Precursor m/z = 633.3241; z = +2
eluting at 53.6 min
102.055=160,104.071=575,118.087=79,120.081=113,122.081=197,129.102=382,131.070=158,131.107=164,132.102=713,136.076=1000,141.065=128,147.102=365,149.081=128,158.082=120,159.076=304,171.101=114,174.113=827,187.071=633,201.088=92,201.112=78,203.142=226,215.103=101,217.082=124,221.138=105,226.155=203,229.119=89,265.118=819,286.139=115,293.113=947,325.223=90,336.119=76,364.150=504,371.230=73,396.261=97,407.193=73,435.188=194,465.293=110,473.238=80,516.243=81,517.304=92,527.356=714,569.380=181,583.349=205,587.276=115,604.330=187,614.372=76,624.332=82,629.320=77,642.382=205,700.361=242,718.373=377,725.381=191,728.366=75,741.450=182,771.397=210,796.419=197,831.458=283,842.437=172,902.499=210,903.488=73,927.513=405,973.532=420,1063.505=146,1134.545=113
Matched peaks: [(132.102, "y1"), (203.142, "y2"), (517.304, "y5"), (604.330, "y6"), (718.373, "y7"), (831.458, "y8"), (902.499, "y9"), (973.532, "y10"), (293.113, "b2"), (364.150, "b3"), (435.188, "b4"), (1063.505, "b10"), (1134.545, "b11"), (700.361, "y7-H2O"), (265.118, "a2"), (407.193, "a4"), (159.076, "int(DA-CO)"), (187.071, "int(DA)"), (201.088, "int(EA)"), (102.055, "imm. E"), (136.076, "imm. Y")]
First choice: YEAALNSKDAAL (confidence 99%)
Error: +2.9 ppm | Matched intensity: 49% | Organism: Homo sapiens

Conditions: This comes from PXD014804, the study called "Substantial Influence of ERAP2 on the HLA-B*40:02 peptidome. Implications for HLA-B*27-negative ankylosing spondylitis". Organism(s): Homo sapiens. The sample: strain: HMy2.C1R transfected with HLA-B*40:02; material: B lymphoblastoid cells; extract: HLA class I-bound peptides (W6/32 immunoaffinity, acid elution). Prep note: protease digestion skipped. Instrument: Q Exactive (fragmentation by HCD).